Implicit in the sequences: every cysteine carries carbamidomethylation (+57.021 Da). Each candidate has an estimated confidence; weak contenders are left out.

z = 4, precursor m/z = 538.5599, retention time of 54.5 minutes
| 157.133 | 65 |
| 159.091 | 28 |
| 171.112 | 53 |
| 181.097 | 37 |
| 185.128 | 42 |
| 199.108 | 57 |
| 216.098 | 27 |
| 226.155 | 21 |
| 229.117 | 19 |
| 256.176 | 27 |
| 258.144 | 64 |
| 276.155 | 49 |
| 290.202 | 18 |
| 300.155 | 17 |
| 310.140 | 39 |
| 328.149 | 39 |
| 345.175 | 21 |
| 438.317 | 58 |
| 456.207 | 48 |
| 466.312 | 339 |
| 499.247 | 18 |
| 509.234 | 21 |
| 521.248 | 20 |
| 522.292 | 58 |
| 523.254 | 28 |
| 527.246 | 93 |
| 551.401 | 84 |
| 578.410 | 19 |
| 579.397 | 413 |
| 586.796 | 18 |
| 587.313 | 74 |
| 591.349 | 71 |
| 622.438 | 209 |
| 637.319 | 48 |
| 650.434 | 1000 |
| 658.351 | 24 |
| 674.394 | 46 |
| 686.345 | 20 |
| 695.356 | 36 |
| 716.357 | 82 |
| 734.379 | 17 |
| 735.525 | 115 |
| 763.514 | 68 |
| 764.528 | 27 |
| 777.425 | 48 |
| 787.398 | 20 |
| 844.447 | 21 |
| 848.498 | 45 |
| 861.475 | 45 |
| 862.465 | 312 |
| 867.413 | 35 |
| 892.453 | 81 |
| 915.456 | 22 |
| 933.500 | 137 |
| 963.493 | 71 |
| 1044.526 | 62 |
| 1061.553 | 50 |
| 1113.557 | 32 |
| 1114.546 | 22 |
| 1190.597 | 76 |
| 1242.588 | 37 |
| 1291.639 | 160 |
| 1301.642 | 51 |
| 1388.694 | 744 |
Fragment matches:
276.155: y2 +EK
522.292: y4 +FV
637.319: y5 +D
862.465: y7 +PK
933.500: y8 +A
1061.553: y9 +Q
1190.597: y10 +E
1291.639: y11 +T
1388.694: y12 +P
256.176: b2 +RV
466.312: b4 +PL
579.397: b5 +I
290.202: b5^2
650.434: b6 +A
763.514: b7 +I
258.144: y2-H2O
844.447: y7-H2O
1044.526: y9-NH3
586.796: y10-H2O^2
686.345: y12-NH3^2
438.317: a4
551.401: a5
622.438: a6
735.525: a7
157.133: int. IA-CO
171.112: int. PT-CO
181.097: int. PT-H2O
185.128: int. IA
199.108: int. PT
226.155: int. PK
229.117: int. VE
310.140: int. PTE-H2O
328.149: int. PTE
456.207: int. PTEQ
527.246: int. PTEQA
587.313: int. PKDFV
716.357: int. PKDFVE
Sequence: RVPLIAIPTEQAPKDFVEK
P(correct): 0.99
Alternative assignments: none
Molecular formula: C99H163N25O28 | Error: +0.3 ppm | Backbone bonds with an ion: 13 of 18 | Source protein: RNB domain-containing protein (SMACR_07544, A0A8S8ZWR5) | Protein positions: 637-655 | Organism: Sordaria macrospora | Measured neutral mass: 2150.210 Da

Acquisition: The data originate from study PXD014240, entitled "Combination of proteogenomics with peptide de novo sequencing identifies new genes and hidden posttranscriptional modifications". The sample comes from Sordaria macrospora. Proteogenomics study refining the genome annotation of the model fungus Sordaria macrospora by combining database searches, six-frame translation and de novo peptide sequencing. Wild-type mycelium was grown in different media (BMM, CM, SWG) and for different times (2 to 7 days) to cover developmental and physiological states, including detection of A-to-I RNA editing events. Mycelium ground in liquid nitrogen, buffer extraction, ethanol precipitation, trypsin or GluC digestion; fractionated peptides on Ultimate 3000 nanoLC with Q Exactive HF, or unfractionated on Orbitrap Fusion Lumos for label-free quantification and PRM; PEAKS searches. Sample details: strain: R19027 (wild type); genotype: wild type; genome: PRJNA391581; material: mycelium; time: 7 days; medium: BMM liquid medium; method: trypsin digestion, pH 8. The proteins underwent trypsin digestion.